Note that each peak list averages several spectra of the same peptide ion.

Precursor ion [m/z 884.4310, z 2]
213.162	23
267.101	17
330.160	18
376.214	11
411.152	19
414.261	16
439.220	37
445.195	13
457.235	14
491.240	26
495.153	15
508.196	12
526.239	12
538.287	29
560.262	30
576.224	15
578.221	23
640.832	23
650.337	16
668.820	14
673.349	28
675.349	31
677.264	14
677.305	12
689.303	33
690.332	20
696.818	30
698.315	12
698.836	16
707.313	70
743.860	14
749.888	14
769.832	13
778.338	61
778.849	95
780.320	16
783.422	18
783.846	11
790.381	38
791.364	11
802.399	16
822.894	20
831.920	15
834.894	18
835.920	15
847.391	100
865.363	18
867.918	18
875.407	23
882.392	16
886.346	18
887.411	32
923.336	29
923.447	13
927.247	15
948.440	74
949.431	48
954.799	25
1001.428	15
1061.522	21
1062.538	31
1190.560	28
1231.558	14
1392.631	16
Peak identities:
  847.391 y7
  778.849 y13 2+ iso1
  948.440 y8
  707.313 b6
  778.338 y13 2+
  949.431 y8 iso1
  790.381 y6
  439.220 y3
  689.303 b6-H2O
  675.349 y5
  560.262 b5-H2O
  696.818 y12 2+
  538.287 y4
  1190.560 y10
  491.240 b4
  213.162 b2
  875.407 precursor-H2O 2+
  1061.522 y9
  411.152 internal TGN(deam)H
  330.160 internal SEL
  834.894 y14 2+
  802.399 b7-H2O
  1392.631 y12
  769.832 y13-NH3 2+
  376.214 b3
Best candidate: VIYDSELTGN(deam)HVTYR (firm, 99%)
Modifications: deamidation on N10
Monoisotopic mass: 1766.8475 Da

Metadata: This sample is of Zea mays origin. Ions fragmented via CID.